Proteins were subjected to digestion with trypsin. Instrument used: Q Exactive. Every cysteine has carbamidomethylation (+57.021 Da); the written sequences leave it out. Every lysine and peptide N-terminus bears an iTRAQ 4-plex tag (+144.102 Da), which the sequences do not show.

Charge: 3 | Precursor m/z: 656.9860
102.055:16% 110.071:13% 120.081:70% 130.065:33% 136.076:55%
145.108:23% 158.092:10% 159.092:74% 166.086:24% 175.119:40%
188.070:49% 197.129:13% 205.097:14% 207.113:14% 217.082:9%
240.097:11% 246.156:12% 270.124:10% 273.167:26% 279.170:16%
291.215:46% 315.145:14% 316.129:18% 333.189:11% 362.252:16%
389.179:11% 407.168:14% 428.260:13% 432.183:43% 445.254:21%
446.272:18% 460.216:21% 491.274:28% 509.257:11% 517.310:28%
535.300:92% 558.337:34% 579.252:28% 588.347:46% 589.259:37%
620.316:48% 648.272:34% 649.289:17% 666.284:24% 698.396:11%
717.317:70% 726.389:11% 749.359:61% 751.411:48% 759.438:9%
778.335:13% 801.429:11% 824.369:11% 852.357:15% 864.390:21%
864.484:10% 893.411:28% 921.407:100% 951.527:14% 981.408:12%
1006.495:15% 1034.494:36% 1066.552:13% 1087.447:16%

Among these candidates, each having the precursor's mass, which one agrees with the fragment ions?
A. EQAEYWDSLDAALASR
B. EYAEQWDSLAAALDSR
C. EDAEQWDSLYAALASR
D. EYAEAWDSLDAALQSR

Select C (EDAEQWDSLYAALASR). The matched b and y ions number 5 for A, 1 for B, 12 for C and 1 for D.

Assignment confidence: 99%
Peak labels:
159.092: imm(W)
717.317: b5
136.076: imm(Y)
751.411: y7
588.347: y6
175.119: y1
589.259: b4
517.310: y5
145.108: cleaved tag
460.216: b3
446.272: y4
102.055: imm(E)
1087.447: b8-18
951.527: y9
1066.552: y10
428.260: y4-18
246.156: a1
389.179: b2
333.189: y3
158.092: y1-17